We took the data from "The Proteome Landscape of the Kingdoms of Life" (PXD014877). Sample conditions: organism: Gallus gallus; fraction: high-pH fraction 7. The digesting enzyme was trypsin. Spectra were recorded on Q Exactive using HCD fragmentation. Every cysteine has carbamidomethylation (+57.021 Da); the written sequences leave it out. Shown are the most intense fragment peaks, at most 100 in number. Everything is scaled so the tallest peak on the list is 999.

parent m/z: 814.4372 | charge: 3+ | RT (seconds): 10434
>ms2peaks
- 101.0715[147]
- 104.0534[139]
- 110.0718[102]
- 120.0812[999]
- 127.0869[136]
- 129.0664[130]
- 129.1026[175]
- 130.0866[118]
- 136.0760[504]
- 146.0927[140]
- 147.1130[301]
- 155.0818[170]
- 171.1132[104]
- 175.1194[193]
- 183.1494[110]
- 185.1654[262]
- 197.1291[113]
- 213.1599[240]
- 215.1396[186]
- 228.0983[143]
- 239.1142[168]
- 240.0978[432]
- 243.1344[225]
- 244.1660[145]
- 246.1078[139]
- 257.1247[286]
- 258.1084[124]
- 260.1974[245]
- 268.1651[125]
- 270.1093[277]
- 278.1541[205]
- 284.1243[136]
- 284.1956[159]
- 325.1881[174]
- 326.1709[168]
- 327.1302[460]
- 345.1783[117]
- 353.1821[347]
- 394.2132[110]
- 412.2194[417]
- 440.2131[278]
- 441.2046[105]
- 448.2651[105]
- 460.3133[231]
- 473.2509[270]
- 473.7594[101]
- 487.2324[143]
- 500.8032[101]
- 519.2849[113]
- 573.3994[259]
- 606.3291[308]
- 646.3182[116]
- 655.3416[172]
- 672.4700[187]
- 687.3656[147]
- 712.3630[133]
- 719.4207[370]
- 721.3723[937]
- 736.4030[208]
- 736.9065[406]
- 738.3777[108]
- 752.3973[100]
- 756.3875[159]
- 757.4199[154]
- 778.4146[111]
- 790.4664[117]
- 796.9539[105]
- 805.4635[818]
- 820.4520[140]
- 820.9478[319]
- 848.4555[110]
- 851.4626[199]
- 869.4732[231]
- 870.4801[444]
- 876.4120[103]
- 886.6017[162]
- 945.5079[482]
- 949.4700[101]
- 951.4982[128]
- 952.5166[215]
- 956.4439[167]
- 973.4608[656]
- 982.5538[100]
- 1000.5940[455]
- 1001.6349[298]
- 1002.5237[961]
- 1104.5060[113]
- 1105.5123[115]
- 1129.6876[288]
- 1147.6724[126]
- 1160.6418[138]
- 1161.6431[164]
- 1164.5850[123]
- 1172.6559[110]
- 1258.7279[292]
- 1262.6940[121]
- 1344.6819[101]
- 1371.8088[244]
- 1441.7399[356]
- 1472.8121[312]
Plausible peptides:
1. SSAVQTVTLIPGDGIGPEISAAVMK (99%)
Modifications: none | Formula: C106H181N27O36S | Error: +0.6 ppm | Intensity explained: 33% | Precursor neutral mass: 2440.290 Da | Cleavage: one end was not made by the enzyme | Residues the ladder does not order: S1-A3, Q5-I10, G12-I15, S20-A21, A22-V23
Identified fragments:
mz,ion
147.1130,y1+ +K
278.1541,y2+ +M
448.2651,y4+ +AV
606.3291,y6+ +SA
719.4207,y7+ +I
848.4555,y8+ +E
945.5079,y9+ +P
473.2509,y9++
1002.5237,y10+ +G
1344.6819,y14+
1441.7399,y15+ +P
721.3723,y15++
246.1078,b3+ +SSA
345.1783,b4+ +V
129.1026,y1-H2O+
130.0866,y1-NH3+
712.3630,y15-H2O++
228.0983,b3-H2O+
655.3416,b7-H2O+
756.3875,b8-H2O+
869.4732,b9-H2O+
982.5538,b10-H2O+
268.1651,IPG internal
270.1093,PGD internal
284.1243,GPE internal
325.1881,GIGP internal
327.1302,PGDG internal
440.2131,PGDGI internal
101.0715,immonium Q
104.0534,immonium M